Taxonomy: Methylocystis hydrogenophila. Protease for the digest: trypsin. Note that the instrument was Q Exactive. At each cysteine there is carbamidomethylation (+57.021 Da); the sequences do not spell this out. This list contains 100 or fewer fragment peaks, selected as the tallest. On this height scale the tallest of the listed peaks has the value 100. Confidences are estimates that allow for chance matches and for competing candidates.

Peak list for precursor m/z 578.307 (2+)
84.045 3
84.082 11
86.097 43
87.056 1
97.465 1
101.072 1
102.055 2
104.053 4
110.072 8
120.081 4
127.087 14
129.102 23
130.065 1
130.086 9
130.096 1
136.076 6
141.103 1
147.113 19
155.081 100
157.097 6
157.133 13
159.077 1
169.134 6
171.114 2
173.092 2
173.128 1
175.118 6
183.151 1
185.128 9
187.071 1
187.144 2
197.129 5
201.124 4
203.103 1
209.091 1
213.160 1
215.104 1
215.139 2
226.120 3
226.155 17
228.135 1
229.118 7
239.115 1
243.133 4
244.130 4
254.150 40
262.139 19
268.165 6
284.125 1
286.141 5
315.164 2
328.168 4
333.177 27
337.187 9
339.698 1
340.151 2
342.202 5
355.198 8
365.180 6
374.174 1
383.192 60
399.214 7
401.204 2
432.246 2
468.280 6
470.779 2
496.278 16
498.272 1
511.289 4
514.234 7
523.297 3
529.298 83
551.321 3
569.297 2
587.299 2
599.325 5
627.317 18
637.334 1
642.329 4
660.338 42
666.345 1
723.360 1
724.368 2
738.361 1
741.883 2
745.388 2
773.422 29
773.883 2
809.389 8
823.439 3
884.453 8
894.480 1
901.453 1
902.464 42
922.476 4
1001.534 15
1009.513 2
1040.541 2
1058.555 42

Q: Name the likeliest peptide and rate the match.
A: PGVEIMPVADK
Reliability: very high, 99%
Lower-ranked matches: nothing close

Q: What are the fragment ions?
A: b2+ = 155.081 | y5+ = 529.298 | b4+ = 383.192 | imm L/I = 86.097 | y6+ = 660.338 | y8+ = 902.464 | y10+ = 1058.555 | b3+ = 254.150 | y7+ = 773.422 | y3+ = 333.177 | y1-H2O+ = 129.102 | y2+ = 262.139 | y1+ = 147.113 | b6+ = 627.317 | a3+ = 226.155 | b5+ = 496.278 | y9+ = 1001.534 | a2+ = 127.087 | imm K-NH3 = 84.082 | y1-NH3+ = 130.086 | y8-H2O+ = 884.453 | a4+ = 355.198 | internal VE = 229.118 | internal PVA = 268.165 | internal PV-CO = 169.134 | b4-H2O+ = 365.180 | internal GV = 157.097 | a5+ = 468.280 | internal PV = 197.129 | a6+ = 599.325 | internal VEI = 342.202 | internal GVE = 286.141 | imm M = 104.053 | y5-H2O+ = 511.289 | internal MPV = 328.168 | y6-H2O+ = 642.329 | internal EI = 243.133 | y2-H2O+ = 244.130 | internal VE-CO = 201.124 | b8+ = 823.439 | imm E-H2O = 84.045 | y4+ = 432.246 | imm E = 102.055 | parent-H2O++ = 569.297 | internal EI-CO = 215.139 | b7+ = 724.368 | y3-H2O+ = 315.164 | internal VA = 171.114 | y10-H2O+ = 1040.541 | internal AD-CO = 159.077 | b9+ = 894.480 | internal AD = 187.071 | internal EIM = 374.174

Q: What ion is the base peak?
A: The signal at m/z 155.081 is annotated b2+: the first 2 residues (PG), charge 1+.

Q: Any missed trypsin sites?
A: It has none.

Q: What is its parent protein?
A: Cytochrome-c peroxidase (F7D13_15315, A0ABX6EKG8, Methylocystis rosea), residues 243 to 253; number of other genes with the same peptide: 1.

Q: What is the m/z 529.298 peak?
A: Ion y5+ is the peak at m/z 529.298: the last 5 residues (PVADK), charge 1+.